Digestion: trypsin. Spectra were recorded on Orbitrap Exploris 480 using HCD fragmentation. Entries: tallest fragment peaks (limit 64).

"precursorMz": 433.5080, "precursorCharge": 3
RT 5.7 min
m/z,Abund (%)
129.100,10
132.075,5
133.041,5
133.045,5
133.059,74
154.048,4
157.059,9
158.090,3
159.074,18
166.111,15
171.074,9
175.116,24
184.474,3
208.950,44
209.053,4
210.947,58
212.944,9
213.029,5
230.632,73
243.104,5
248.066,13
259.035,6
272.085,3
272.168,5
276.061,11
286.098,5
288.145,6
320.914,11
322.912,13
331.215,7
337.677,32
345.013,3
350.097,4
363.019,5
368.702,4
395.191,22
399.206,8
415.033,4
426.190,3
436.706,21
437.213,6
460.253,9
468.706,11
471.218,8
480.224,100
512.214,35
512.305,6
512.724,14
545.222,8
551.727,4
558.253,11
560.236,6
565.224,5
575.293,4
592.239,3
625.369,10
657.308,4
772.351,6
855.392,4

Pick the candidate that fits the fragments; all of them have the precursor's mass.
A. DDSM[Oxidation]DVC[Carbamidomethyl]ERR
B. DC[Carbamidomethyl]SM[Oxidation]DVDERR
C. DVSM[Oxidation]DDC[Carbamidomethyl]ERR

Option: B; peptide: DC[Carbamidomethyl]SM[Oxidation]DVDERR.

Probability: 99%
Peak labels:
133.041,imm(C(cam))
158.090,y1-17
166.111,y2^2
175.116,y1
230.632,y3^2
248.066,a2
276.061,b2
288.145,y4^2
331.215,y2
337.677,y5^2
350.097,internal SM[Oxidation]D
395.191,y6^2
436.706,y7-64^2
460.253,y3
468.706,y7^2
558.253,y4-17
560.236,y9-64^2
592.239,y9^2
772.351,y6-17